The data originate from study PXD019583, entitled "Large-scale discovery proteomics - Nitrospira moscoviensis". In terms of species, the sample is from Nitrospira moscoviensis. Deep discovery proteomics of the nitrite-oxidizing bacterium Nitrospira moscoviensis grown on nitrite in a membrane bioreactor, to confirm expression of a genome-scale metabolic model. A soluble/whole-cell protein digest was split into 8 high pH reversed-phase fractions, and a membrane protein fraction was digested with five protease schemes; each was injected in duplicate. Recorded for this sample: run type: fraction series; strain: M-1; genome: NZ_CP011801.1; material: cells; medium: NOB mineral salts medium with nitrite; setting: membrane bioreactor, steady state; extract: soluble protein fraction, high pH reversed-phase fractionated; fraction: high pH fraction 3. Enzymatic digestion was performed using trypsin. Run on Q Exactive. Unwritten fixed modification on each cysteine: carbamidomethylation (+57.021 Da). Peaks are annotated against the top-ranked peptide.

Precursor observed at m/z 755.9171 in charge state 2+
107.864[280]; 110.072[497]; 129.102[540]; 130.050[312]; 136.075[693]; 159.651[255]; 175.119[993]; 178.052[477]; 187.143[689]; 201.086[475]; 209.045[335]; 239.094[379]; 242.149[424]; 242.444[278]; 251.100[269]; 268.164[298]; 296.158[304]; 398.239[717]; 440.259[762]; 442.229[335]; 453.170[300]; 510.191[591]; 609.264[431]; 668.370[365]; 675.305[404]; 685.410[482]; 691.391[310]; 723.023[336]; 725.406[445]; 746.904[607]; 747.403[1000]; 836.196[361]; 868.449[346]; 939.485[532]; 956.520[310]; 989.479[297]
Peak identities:
  175.119 y1
  685.410 y6
  956.520 y9
  691.391 y13 2+
  201.086 b2
  442.229 b4
  296.158 b3-H2O
  747.403 parent-NH3 2+
Proposed peptides:
  EALQIAAEPVGTRR 0.90
Elemental formula: C64H111N21O21
Precursor mass error: -4.4 ppm
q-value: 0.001
Source protein: histidine kinase (NITMOv2_3002, A0A0K2GFP7)
Position in protein: 85-98
Species: Nitrospira moscoviensis
Neutral mass: 1509.820 Da